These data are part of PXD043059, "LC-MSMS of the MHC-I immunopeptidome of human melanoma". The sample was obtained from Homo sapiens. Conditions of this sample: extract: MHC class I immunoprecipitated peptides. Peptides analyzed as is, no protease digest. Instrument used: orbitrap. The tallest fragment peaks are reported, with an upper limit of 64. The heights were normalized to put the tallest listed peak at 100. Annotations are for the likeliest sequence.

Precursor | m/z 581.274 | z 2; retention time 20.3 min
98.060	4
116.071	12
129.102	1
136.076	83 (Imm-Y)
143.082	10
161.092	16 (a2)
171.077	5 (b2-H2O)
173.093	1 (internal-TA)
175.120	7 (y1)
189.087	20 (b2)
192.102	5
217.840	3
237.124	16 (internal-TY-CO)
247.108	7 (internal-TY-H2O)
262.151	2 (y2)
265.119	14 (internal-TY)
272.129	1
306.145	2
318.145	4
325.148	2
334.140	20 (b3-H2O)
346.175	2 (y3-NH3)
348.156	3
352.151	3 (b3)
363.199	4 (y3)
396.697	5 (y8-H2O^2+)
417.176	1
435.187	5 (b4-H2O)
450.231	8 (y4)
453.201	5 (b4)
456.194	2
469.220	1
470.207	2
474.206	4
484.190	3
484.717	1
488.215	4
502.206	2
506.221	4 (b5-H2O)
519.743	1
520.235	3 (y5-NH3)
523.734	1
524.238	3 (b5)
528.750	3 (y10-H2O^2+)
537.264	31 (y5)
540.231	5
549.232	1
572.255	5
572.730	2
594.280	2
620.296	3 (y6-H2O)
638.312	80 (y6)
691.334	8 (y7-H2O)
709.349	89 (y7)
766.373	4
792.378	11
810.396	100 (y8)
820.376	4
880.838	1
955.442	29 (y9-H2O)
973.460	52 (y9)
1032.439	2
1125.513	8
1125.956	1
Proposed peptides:
* STYTATSSTSR	secure, 99%
Calculated mass: 1160.5309 Da
Explained intensity: 84%
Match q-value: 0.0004
Protein: Myb-related protein A (MYBL1, P10243)
Precursor neutral mass: 1160.533 Da